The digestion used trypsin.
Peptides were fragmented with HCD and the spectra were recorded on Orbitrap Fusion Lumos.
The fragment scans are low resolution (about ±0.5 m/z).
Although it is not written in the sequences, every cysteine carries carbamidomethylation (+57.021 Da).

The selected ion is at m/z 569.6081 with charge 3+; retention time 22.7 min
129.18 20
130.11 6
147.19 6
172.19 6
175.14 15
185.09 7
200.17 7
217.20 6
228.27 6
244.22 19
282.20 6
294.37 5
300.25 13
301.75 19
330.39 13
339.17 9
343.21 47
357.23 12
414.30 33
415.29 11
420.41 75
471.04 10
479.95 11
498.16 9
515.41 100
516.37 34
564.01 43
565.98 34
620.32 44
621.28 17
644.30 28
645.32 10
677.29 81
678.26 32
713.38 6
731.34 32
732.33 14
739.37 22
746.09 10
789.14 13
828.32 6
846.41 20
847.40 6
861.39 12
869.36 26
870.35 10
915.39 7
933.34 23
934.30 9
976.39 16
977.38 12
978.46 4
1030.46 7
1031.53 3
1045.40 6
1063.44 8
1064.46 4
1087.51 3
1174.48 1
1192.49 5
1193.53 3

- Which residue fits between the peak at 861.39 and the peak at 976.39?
  A difference of 115.00 is observed; it matches aspartate (D), residue mass 115.03.

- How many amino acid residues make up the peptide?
  Residue count: 17.

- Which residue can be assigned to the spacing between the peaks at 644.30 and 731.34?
  The gap comes to 87.04. The residue that fits is serine (S), residue mass 87.03.

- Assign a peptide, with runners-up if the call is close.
  RAGSFTGPSDSETAPAR
Confidence: 99%

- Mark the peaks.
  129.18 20 a1
130.11 6 ?
147.19 6 ?
172.19 6 y3++
175.14 15 y1
185.09 7 ?
200.17 7 a2
217.20 6 ?
228.27 6 ?
244.22 19 ?
282.20 6 ?
294.37 5 ?
300.25 13 ?
301.75 19 ?
330.39 13 ?
339.17 9 b7++
343.21 47 y3
357.23 12 ?
414.30 33 y4
415.29 11 y4 13C
420.41 75 ?
471.04 10 ?
479.95 11 b10-H2O++
498.16 9 ?
515.41 100 y5
516.37 34 y5 13C
564.01 43 ?
565.98 34 ?
620.32 44 b6
621.28 17 b6 13C
644.30 28 y6
645.32 10 y6 13C
677.29 81 b7
678.26 32 b7 13C
713.38 6 y7-H2O
731.34 32 y7
732.33 14 y7 13C
739.37 22 ?
746.09 10 ?
789.14 13 ?
828.32 6 y8-H2O
846.41 20 y8
847.40 6 y8 13C
861.39 12 b9
869.36 26 ?
870.35 10 ?
915.39 7 y9-H2O
933.34 23 y9
934.30 9 y9 13C
976.39 16 b10
977.38 12 b10 13C
978.46 4 ?
1030.46 7 y10
1031.53 3 y10 13C
1045.40 6 b11-H2O
1063.44 8 b11
1064.46 4 b11 13C
1087.51 3 y11
1174.48 1 b12-H2O
1192.49 5 b12
1193.53 3 b12 13C

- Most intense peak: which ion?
  The ion y5 gives the peak at m/z 515.41; it corresponds to the last 5 residues (TAPAR), charge 1+.

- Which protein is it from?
  Centrosomal protein of 170 kDa protein B (Cep170b, Q80U49), residues 1163 to 1179.

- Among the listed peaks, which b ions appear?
  b6, b7, b9, b10, b11 and b12.